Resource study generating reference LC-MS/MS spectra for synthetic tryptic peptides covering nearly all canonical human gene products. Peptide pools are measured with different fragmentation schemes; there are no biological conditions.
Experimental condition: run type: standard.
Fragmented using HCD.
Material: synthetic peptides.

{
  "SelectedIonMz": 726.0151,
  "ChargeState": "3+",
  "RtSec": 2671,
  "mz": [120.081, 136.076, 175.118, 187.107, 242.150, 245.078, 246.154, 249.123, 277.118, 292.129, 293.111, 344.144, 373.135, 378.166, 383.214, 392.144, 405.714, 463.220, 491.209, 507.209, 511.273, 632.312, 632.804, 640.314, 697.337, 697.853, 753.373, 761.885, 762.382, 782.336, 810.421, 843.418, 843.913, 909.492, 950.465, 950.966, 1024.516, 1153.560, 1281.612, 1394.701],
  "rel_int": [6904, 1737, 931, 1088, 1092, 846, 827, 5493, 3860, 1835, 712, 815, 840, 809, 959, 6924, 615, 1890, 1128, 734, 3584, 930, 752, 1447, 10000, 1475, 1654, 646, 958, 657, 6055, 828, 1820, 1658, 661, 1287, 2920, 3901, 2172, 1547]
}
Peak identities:
m/z 120.081: immonium F
m/z 136.076: immonium Y
m/z 175.118: y1
m/z 242.150: internal QL
m/z 245.078: internal ED
m/z 246.154: y2
m/z 249.123: a2
m/z 277.118: b2
m/z 292.129: internal YQ
m/z 344.144: internal EDV
m/z 373.135: internal QED
m/z 378.166: internal DVY
m/z 383.214: y3
m/z 392.144: b3
m/z 405.714: y8^2+
m/z 463.220: a4
m/z 491.209: b4
m/z 507.209: internal EDVY
m/z 511.273: y5
m/z 632.312: y12-H2O^2+
m/z 632.804: y12-NH3^2+
m/z 640.314: y6
m/z 697.337: y7
m/z 697.853: y13^2+
m/z 753.373: y14-NH3^2+
m/z 761.885: y14^2+
m/z 762.382: y14^2+ iso1
m/z 782.336: b6
m/z 810.421: y8
m/z 843.418: y15^2+
m/z 909.492: y9
m/z 950.465: y17^2+
m/z 950.966: y17^2+ iso1
m/z 1024.516: y10
m/z 1153.560: y11
m/z 1281.612: y12
m/z 1394.701: y13
Sequences that fit:
1. FEDVYQLQEDVLGEGAHAR, confident
PTMs: none | Precursor error: +0.1 ppm | Explained intensity: 96% | Bonds covered: 16 of 18 | Precursor neutral mass: 2175.023 Da | Residues the ladder does not order: F1-E2, G15-A16